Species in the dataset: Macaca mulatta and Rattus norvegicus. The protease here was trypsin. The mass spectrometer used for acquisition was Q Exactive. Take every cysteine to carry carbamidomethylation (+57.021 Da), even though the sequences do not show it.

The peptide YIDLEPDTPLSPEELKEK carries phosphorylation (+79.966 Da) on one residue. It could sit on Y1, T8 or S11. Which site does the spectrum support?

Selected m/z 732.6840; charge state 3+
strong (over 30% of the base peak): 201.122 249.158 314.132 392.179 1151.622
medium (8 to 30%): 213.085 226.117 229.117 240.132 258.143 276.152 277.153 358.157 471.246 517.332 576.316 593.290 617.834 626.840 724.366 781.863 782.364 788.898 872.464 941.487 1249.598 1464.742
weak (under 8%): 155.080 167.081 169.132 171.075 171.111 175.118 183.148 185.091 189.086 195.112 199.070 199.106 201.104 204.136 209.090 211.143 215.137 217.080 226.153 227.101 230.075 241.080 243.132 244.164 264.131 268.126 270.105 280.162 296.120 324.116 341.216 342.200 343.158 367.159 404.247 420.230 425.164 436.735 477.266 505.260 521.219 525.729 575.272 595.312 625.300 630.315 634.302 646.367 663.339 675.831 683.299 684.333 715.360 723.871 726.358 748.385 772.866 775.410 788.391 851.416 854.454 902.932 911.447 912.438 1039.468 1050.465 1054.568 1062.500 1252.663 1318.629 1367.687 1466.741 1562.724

Site: S11. Peptide: YIDLEPDTPLS[Phospho]PEELKEK. Looking at y10^2 at 625.300, y8 at 1039.468 and y10 at 1249.598, the match is with S11, not with T8. b2 at 277.153, b3 at 392.179 and y10 at 1249.598 will fit S11 but will not fit Y1.

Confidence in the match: 99%
Peak annotations: 276.152 = y2 +EK | 404.247 = y3 +K | 517.332 = y4 +L | 646.367 = y5 +E | 775.410 = y6 +E | 872.464 = y7 +P | 436.735 = y7^2 | 1039.468 = y8 +S[Phospho] | 1249.598 = y10 +PL | 625.300 = y10^2 | 675.831 = y11^2 +T | 1562.724 = y13 +PD | 781.863 = y13^2 | 902.932 = y15^2 +LE | 277.153 = b2 +YI | 392.179 = b3 +D | 505.260 = b4 +L | 634.302 = b5 +E | 258.143 = y2-18 | 854.454 = y7-18 | 941.487 = y8-98 | 471.246 = y8-98^2 | 1054.568 = y9-98 | 1151.622 = y10-98 | 576.316 = y10-98^2 | 1252.663 = y11-98 | 626.840 = y11-98^2 | 1367.687 = y12-98 | 1464.742 = y13-98 | 772.866 = y13-18^2 | 911.447 = y16-98^2 | 249.158 = a2 | 477.266 = a4 | 171.111 = internal TP-28 | 183.148 = internal PL-28 | 185.091 = internal PD-28 | 189.086 = internal DT-28 | 199.070 = internal DT-18 | 199.106 = internal TP | 201.122 = internal ID-28 | 209.090 = internal EP-18 | 211.143 = internal PL | 213.085 = internal PD | 215.137 = internal LE-28 | 217.080 = internal DT | 227.101 = internal EP | 229.117 = internal ID | 243.132 = internal LE | 296.120 = internal PDT-18 | 314.132 = internal PDT | 342.200 = internal IDL | 358.157 = internal DLE | 726.358 = internal PEELKE | 782.364 = y13^2 M+1